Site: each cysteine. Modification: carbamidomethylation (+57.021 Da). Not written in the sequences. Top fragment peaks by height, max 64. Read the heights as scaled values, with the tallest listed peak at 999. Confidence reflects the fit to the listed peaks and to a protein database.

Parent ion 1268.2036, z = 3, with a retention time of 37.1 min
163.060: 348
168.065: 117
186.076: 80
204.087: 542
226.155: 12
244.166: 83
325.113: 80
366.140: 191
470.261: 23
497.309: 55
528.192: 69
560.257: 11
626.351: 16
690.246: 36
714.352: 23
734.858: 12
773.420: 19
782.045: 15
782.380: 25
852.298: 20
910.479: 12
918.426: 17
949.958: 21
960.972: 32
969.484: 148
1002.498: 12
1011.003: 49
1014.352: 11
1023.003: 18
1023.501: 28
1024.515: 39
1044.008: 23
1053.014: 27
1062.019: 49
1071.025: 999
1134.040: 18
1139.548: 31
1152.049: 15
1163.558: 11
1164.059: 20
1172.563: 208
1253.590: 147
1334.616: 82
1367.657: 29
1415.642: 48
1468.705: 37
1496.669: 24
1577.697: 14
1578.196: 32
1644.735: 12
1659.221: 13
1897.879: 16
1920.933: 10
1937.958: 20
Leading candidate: LEN(HexNAc2Hex9)LTLDDNHFEGPVPK
Confidence: 90%
Modifications: an N-glycan of composition HexNAc2Hex9 on N3 | Intensity explained: 76% | Cleavages seen: 9 of 16
Interpreted peaks: y2 at 244.166 | y5 at 497.309 | y6 at 626.351 | y7 at 773.420 | y8 at 910.479 | y9 at 1024.515 | y10 at 1139.548 | y12 at 1367.657 | y13 at 1468.705 | y13²⁺ at 734.858 | b4 at 470.261 | y2-H2O at 226.155 | oxonium HexNAc-2H2O at 168.065 | oxonium HexNAc-H2O at 186.076 | oxonium HexNAc at 204.087 | oxonium HexHexNAc at 366.140 | oxonium Hex2HexNAc at 528.192 | Y1³⁺ at 714.352 | Y2³⁺ at 782.045 | Y0²⁺ at 969.484 | Y1²⁺ at 1071.025 | Y2²⁺ at 1172.563 | Y3²⁺ at 1253.590 | Y4²⁺ at 1334.616 | Y5²⁺ at 1415.642 | Y0 at 1937.958 | Y2³⁺ isotope at 782.380

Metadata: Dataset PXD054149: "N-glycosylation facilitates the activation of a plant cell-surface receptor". Organism(s): Arabidopsis thaliana. Experimental condition: material: seedlings, MIK2-HA gel band; genotype: 35S::MIK2-HA overexpression; time: 2 weeks; medium: 1/2 MS plates; extract: anti-HA immunoprecipitation, in-gel trypsin digest. Protease: trypsin. Precursors were fragmented using HCD; instrument: Orbitrap Fusion Lumos.